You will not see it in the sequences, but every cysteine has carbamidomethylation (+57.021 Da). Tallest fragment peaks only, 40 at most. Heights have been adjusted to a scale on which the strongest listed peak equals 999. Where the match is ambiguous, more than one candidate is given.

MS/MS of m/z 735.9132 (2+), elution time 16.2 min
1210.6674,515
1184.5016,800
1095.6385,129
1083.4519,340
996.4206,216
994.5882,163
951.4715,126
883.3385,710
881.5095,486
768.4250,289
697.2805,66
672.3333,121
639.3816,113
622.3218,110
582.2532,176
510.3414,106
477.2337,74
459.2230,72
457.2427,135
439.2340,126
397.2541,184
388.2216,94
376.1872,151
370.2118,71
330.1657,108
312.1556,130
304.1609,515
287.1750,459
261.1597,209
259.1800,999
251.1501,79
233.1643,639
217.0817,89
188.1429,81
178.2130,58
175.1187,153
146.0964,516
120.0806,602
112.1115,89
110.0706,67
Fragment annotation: y3 +HLK 397.2541; y4 +L 510.3414; y5 +E 639.3816; y6 +E 768.4250; y7 +L 881.5095; y8 +L 994.5882; y9 +T 1095.6385; y10 +D 1210.6674; b2 +FL 261.1597; b3 +D 376.1872; b4 +T 477.2337; b4-H2O 459.2230; a2 233.1643; internal LDT-H2O 312.1556; internal LDT 330.1657; immonium H 110.0706; immonium F 120.0806
Peptide call: FLDTLLEELHLK
Reliability: 0.99
PTMs: none
Theoretical neutral mass: 1469.8130 Da
Bonds covered: 8 of 11
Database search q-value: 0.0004

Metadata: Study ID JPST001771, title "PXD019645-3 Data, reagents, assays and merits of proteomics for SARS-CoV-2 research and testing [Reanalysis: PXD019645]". Sample details: material: cells. Proteins were cut into peptides with trypsin. Instrument | Orbitrap Fusion Lumos.